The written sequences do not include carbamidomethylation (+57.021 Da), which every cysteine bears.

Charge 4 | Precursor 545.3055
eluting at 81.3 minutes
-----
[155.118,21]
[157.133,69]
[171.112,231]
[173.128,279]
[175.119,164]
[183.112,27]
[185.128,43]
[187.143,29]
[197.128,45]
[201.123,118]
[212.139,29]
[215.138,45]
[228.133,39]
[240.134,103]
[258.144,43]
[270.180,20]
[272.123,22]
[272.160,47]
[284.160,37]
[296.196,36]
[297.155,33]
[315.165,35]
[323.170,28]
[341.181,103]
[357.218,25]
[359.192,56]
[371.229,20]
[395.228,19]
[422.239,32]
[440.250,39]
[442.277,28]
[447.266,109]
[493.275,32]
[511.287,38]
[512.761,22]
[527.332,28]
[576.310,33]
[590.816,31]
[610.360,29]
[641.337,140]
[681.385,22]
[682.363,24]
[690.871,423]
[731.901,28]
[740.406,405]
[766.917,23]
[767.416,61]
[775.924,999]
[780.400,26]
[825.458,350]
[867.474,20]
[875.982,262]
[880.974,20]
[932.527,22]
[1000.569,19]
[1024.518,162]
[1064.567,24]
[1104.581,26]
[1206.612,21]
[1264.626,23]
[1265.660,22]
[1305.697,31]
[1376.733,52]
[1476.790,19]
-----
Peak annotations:
- y(1)+, 175.12
- y(4)+, 447.27
- y(5)+, 576.31
- y(7)+, 780.40
- y(9)+, 1024.52
- y(9)++, 512.76
- y(10)++, 590.82
- y(11)++, 641.34
- y(12)++, 690.87
- y(13)++, 740.41
- y(14)++, 775.92
- y(15)++, 825.46
- y(16)++, 875.98
- y(17)++, 932.53
- b(2)+, 171.11
- b(3)+, 228.13
- b(4)+, 315.17
- y(12)-NH3++, 682.36
- y(14)-H2O++, 766.92
- y(14)-NH3++, 767.42
- y(16)-NH3++, 867.47
- b(4)-H2O+, 297.16
- b(6)-H2O+, 511.29
- b(7)-H2O+, 610.36
- b(8)-H2O+, 681.39
- int(SL-CO), 173.13
- int(SL-H2O), 183.11
- int(LT-CO), 187.14
- int(LT-H2O), 197.13
- int(SL), 201.12
- int(LT), 215.14
- int(LGS-H2O), 240.13
- int(LGS), 258.14
- int(VAV), 270.18
- int(TVA), 272.16
- int(GSLT), 359.19
- int(LGSL), 371.23
Best hit: GLGSLTVAVVTRPFGFEGSKR
Reliability: 99%
Formula: C98H160N28O28
Calculated monoisotopic mass: 2177.1957 Da
Bond coverage: 15 of 20
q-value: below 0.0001
From protein: Cell division protein FtsZ (ftsZ, A0AAX1K0U4)
Taxon: Streptococcus mutans
Order not shown by the fragments: G1-L2, P13-F14, G15-F16, G18-K20

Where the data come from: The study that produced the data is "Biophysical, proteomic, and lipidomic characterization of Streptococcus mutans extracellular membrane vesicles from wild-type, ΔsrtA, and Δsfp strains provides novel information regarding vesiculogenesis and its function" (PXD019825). Sampled organism(s): Streptococcus mutans serotype C. The digesting enzyme was trypsin. Measured on Q Exactive HF.